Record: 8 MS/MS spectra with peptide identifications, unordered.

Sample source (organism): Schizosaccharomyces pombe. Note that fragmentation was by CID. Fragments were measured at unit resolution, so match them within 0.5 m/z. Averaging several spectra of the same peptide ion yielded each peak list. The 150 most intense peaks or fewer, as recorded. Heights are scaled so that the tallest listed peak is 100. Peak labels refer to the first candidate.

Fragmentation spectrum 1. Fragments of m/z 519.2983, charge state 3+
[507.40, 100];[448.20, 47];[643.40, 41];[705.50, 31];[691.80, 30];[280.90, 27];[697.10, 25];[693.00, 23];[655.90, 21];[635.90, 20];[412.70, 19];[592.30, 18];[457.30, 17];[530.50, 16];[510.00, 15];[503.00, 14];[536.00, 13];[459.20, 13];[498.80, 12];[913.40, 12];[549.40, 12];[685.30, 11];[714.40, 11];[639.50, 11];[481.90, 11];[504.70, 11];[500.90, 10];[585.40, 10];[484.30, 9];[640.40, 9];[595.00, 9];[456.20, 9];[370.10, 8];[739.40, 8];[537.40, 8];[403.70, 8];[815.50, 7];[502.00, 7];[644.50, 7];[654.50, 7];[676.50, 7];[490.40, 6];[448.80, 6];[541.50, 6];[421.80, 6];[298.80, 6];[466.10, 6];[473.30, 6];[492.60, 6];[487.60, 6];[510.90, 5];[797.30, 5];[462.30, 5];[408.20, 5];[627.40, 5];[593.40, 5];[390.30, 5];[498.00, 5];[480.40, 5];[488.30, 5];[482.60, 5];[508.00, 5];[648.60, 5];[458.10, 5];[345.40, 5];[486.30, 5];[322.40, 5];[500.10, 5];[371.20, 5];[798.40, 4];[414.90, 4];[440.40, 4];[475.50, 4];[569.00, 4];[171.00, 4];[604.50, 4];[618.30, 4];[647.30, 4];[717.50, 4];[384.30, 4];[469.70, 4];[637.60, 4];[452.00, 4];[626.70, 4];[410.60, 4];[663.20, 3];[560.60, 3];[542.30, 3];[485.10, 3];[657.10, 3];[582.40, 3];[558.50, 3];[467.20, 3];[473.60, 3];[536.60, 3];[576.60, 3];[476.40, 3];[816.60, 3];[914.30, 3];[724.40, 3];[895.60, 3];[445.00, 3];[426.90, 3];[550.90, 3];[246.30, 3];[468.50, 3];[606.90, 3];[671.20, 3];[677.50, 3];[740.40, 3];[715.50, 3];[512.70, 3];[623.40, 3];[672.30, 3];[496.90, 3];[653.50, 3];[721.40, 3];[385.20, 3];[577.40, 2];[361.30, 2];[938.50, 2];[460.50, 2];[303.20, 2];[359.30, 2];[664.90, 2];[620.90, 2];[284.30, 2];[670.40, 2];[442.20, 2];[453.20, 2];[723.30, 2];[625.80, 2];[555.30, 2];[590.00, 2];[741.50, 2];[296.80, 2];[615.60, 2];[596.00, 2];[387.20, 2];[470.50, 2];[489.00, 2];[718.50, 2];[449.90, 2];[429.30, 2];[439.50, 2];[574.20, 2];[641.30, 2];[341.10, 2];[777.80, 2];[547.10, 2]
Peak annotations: 643.40: y6 | 714.40: y7 +A | 815.50: y8 +T | 456.20: b4 | 913.40: b9 | 457.30: b9++ | 549.40: b11++ +IA | 655.90: b13++ +NV | 705.50: b14++ +V | 412.70: b8-H2O++ | 448.20: b9-H2O++ | 504.70: b10-H2O++ | 459.20: y4 or y9++ | 644.50: y6 M+1 | 715.50: y7 M+1 | 816.60: y8 M+1 | 914.30: b9 M+1
Best candidate: NQNVLATTAIANVVK 99%
Chemical formula: C67H118N20O22
Source protein: T-complex protein 1 subunit alpha (cct1, O94501)
Protein's organism: Schizosaccharomyces pombe

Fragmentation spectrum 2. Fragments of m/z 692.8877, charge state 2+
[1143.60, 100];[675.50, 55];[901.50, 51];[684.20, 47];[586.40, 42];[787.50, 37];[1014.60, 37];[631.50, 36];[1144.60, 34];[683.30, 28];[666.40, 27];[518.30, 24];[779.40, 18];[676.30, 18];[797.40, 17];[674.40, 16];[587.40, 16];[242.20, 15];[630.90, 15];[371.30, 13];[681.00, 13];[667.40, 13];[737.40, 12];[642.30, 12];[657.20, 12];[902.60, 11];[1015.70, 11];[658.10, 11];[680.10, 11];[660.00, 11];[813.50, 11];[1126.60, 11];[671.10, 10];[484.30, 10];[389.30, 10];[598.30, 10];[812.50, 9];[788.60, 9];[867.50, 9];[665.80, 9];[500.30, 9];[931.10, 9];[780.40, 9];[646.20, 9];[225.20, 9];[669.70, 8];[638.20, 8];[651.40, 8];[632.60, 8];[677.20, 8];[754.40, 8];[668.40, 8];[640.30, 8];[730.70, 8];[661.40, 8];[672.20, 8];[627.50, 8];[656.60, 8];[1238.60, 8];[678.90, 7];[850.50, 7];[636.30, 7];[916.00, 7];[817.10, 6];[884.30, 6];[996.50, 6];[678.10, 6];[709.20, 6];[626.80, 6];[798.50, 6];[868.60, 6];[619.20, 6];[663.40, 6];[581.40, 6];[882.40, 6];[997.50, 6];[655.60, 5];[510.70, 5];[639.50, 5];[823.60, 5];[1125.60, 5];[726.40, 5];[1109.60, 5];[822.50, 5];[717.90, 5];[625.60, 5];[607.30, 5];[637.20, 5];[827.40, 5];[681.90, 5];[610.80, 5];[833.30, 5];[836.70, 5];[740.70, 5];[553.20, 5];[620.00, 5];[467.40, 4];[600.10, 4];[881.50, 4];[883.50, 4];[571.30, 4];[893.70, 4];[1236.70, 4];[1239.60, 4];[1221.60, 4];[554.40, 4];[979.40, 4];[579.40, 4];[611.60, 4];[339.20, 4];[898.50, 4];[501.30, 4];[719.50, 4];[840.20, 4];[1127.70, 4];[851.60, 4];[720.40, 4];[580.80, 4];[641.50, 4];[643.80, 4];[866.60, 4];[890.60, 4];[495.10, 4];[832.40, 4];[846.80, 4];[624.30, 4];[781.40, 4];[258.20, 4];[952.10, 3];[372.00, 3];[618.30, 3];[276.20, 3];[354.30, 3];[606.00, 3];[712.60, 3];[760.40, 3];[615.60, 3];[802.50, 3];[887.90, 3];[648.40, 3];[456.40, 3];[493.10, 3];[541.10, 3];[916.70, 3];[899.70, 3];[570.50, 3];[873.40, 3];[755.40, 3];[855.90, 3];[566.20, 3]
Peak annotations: 276.20: y2 +EK | 389.30: y3 +L | 518.30: y4 +E | 631.50: y5 +I | 787.50: y7 +GV | 901.50: y8 +N | 1014.60: y9 +L | 1143.60: y10 +E | 242.20: b2 +LQ | 371.30: b3 +E | 484.30: b4 +L | 598.30: b5 +N | 754.40: b7 +GV | 867.50: b8 +I | 1109.60: b10 +EL | 1238.60: b11 +E | 258.20: y2-H2O | 500.30: y4-H2O | 1125.60: y10-H2O | 1126.60: y10-NH3 | 225.20: b2-NH3 | 581.40: b5-NH3 | 737.40: b7-NH3 | 850.50: b8-NH3 | 684.20: precursor-H2O++ | 632.60: y5 M+1 | 755.40: b7 M+1 | 788.60: y7 M+1 | 851.60: b8-NH3 M+1 | 868.60: b8 M+1 | 902.60: y8 M+1 | 1015.70: y9 M+1 | 1127.70: y10-NH3 M+1 | 1144.60: y10 M+1 | 1239.60: b11 M+1
Best candidate: LQELNGVIELEK 99%
Chemical formula: C61H105N15O21
Source protein: Nucleoporin alm1 (alm1, Q9UTK5)
Protein's organism: Schizosaccharomyces pombe

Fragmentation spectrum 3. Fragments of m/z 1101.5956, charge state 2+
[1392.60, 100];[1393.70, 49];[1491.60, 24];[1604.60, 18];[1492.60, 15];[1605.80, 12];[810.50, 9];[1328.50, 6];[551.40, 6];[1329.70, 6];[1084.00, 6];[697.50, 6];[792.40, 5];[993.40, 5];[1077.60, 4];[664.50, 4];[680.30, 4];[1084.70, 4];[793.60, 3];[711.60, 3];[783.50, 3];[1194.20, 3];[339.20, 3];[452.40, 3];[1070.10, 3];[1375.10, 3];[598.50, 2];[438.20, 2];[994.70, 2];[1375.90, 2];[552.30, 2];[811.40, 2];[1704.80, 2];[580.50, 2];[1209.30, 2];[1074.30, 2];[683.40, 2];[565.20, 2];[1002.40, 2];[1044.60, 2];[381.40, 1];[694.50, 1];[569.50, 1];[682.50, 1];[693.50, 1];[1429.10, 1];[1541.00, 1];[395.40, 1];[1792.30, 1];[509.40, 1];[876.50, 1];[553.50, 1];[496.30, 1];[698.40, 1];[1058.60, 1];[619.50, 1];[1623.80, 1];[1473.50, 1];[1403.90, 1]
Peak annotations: 783.50: y7 | 993.40: y9 +PI | 1392.60: y13 | 1491.60: y14 +V | 1604.60: y15 +I | 711.60: b7 | 810.50: b8 +V | 1623.80: b16 | 792.40: b8-H2O | 1077.60: b11-H2O | 811.40: b8 M+1 | 1393.70: y13 M+1 | 1492.60: y14 M+1
Best candidate: LGIQSVIVPTSNPIGM(+15.99)TSPFK 90%
Chemical formula: C99H164N24O30S
Source protein: Amino-acid acetyltransferase, mitochondrial (arg6, O94330)
Protein's organism: Schizosaccharomyces pombe

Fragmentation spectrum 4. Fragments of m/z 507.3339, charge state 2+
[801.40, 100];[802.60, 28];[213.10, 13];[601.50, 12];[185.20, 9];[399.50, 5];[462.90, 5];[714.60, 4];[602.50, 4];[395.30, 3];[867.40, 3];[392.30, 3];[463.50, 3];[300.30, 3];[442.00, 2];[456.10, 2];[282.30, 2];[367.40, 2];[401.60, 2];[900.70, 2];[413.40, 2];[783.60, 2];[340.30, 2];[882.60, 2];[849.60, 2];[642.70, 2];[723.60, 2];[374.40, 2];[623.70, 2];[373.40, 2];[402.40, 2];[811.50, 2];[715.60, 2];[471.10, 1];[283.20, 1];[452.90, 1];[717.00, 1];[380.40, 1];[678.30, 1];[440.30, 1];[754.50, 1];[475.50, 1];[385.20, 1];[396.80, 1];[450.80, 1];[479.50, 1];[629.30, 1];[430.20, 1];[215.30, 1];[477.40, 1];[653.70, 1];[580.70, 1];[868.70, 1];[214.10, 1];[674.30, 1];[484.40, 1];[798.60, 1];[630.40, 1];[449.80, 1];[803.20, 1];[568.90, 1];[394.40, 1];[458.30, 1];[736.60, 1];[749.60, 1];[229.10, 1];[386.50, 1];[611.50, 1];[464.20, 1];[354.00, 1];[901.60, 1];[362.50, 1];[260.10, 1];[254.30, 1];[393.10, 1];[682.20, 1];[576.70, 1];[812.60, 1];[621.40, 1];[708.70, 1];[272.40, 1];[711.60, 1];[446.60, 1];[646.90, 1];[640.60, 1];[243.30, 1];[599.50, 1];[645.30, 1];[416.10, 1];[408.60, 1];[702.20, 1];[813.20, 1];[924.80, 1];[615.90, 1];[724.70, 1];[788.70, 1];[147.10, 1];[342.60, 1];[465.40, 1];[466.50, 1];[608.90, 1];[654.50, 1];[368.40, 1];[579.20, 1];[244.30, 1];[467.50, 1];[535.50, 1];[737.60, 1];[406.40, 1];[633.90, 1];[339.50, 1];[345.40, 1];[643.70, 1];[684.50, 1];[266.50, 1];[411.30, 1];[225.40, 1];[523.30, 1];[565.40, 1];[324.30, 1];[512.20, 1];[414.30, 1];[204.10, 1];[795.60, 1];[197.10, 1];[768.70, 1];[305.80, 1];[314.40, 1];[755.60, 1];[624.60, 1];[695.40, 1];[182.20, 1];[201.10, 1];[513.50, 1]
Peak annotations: 601.50: y5 | 714.60: y6 +L | 801.40: y7 +S | 401.60: y7++ | 900.70: y8 +V | 213.10: b2 +LV | 300.30: b3 +S | 392.30: y7-H2O++ | 442.00: y8-H2O++ | 282.30: b3-H2O | 395.30: b4-H2O | 185.20: a2 | 602.50: y5 M+1 | 715.60: y6 M+1 | 802.60: y7 M+1 | 901.60: y8 M+1
Best candidate: LVSLVELLK 99%
Chemical formula: C48H88N10O13
Source protein: Uncharacterized protein new2 (new2, G2TRL5)
Protein's organism: Schizosaccharomyces pombe

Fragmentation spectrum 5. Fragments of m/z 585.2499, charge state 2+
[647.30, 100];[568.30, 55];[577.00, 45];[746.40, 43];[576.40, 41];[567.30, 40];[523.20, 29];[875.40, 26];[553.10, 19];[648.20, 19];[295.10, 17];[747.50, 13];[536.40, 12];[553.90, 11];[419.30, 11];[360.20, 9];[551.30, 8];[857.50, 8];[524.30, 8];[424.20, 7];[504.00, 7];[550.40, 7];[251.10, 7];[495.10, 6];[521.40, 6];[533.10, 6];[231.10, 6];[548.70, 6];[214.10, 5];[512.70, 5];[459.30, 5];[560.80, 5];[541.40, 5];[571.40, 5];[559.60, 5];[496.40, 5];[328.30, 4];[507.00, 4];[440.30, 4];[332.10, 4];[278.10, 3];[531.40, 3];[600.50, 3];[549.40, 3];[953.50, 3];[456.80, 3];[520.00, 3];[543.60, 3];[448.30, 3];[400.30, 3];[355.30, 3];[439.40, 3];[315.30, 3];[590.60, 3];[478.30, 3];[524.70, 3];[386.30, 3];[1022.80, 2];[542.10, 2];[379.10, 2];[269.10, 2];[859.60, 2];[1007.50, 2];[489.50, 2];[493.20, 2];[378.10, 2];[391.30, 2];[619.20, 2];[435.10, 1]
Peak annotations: 419.30: y4 | 647.30: y7 +GGN | 746.40: y8 +V | 875.40: y9 +E | 295.10: b2 +M(+15.99)M(+15.99) | 424.20: b3 +E | 523.20: b4 +V | 857.50: y9-H2O | 619.20: b6-H2O | 576.40: precursor-H2O++ | 524.30: b4 M+1 | 648.20: y7 M+1 | 747.50: y8 M+1
Best candidate: M(+15.99)M(+15.99)EVGGNSNAK 99%
Chemical formula: C44H76N14O19S2
Source protein: Uncharacterized protein C622.14 (SPCC622.14, O94601)
Protein's organism: Schizosaccharomyces pombe

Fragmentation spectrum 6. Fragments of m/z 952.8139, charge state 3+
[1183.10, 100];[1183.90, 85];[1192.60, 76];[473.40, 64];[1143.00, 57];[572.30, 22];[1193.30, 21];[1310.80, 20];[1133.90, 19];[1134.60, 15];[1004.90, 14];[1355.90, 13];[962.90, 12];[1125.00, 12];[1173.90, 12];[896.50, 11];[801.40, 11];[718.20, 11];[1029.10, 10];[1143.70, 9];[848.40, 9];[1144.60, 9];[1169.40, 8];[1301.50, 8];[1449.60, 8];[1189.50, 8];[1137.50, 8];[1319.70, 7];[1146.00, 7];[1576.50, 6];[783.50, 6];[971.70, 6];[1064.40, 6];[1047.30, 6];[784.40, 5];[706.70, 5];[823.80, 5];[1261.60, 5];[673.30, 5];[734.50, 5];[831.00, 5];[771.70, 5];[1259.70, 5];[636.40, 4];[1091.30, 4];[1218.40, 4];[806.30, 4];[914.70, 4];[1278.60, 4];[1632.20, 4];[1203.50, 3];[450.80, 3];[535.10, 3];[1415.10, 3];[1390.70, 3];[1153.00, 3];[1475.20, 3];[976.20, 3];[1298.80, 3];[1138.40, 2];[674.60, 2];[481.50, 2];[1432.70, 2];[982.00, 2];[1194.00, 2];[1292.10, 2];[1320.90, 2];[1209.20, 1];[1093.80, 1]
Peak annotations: 473.40: y5 | 572.30: y6 +V | 673.30: y7 +T | 801.40: y8 +Q | 1390.70: y13 | 1004.90: y19++ | 1218.40: y23++ | 535.10: b4 | 848.40: b7 +TVI | 1134.60: b10 +QAS | 1143.00: b20++ | 1192.60: b21++ +V | 1355.90: b25++ | 783.50: y8-H2O | 718.20: b6-NH3 | 1301.50: b12-H2O | 1449.60: b13-NH3 | 962.90: b17-H2O++ | 1133.90: b20-H2O++ | 896.50: y9-H2O or y17-H2O++
Best candidate: M(+15.99)NC(+57.02)LTVIQASQGFAEYLLQTVPSAAK 99%
Chemical formula: C125H202N32O40S2
Source protein: Probable phosphoribomutase (SPCC1840.05c, O74478)
Protein's organism: Schizosaccharomyces pombe

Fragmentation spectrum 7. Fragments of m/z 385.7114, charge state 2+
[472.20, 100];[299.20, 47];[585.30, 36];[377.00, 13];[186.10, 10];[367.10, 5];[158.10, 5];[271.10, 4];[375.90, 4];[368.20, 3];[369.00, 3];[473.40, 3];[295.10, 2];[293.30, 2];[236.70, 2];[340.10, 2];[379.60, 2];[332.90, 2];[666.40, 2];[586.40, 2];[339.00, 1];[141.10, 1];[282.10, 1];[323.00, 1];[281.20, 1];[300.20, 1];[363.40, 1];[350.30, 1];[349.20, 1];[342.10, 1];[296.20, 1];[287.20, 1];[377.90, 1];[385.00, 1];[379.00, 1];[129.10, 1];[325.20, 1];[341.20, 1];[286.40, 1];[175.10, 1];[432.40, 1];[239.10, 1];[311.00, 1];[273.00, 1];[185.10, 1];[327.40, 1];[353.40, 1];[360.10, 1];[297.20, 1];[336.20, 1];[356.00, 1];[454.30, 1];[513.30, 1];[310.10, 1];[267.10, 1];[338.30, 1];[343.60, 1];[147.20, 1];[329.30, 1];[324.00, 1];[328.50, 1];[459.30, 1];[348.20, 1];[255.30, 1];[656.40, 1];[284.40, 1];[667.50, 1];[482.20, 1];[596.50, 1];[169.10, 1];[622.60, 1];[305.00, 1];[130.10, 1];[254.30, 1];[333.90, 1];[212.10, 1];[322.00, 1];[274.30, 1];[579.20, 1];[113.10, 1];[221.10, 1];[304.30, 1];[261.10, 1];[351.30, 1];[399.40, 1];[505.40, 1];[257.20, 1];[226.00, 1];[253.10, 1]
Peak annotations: 472.20: y4 | 236.70: y4++ | 585.30: y5 +L | 293.30: y5++ | 186.10: b2 +NA | 299.20: b3 +L | 271.10: a3 | 377.00: precursor-H2O++ | 473.40: y4 M+1 | 586.40: y5 M+1
Best candidate: NALPAER 90%
Chemical formula: C32H55N11O11
Source protein: Large ribosomal subunit protein eL6 (rpl6, P79071)
Protein's organism: Schizosaccharomyces pombe

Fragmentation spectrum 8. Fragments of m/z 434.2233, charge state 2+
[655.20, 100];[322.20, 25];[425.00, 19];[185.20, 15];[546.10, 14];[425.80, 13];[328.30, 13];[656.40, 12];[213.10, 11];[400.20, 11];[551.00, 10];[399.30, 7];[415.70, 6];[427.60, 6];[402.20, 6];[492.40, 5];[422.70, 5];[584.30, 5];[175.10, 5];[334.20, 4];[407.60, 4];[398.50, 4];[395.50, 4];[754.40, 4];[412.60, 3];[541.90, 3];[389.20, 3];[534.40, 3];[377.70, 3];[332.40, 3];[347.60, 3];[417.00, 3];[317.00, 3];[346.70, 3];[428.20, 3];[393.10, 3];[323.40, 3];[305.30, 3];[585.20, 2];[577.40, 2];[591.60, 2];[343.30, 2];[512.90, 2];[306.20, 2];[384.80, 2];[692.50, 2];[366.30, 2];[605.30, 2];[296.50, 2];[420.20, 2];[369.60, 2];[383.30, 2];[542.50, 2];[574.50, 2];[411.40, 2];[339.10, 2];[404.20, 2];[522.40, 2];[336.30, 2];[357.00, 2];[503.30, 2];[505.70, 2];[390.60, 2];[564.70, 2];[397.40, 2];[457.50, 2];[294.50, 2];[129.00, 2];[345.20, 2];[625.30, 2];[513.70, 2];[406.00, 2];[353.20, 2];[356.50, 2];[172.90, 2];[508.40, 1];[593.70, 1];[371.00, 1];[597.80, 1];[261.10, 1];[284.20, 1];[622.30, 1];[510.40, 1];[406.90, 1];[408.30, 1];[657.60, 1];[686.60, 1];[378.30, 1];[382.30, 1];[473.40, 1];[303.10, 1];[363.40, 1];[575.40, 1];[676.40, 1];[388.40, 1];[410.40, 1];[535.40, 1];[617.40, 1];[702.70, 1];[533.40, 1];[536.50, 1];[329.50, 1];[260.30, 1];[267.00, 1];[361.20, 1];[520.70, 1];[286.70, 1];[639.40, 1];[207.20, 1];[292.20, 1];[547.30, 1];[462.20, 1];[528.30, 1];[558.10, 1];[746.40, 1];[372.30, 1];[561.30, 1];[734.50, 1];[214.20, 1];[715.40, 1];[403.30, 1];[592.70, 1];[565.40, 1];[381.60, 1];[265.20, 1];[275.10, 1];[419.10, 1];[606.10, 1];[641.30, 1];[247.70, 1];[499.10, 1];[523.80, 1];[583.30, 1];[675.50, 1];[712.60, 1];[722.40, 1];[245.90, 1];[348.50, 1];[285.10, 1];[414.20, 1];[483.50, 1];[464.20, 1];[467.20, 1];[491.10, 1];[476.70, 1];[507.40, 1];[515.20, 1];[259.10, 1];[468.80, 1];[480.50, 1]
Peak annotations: 175.10: y1 +R | 322.20: y2 +F | 584.30: y4 +M(+15.99)D | 655.20: y5 +A | 328.30: y5++ | 754.40: y6 +V | 213.10: b2 +LV | 546.10: b5 +AM(+15.99)D | 420.20: y3-NH3 | 185.20: a2 | 425.00: precursor-H2O++ | 585.20: y4 M+1
Best candidate: LVAM(+15.99)DFR 95%
Chemical formula: C38H62N10O11S
Source protein: Helicase sen1 (sen1, Q92355)
Protein's organism: Schizosaccharomyces pombe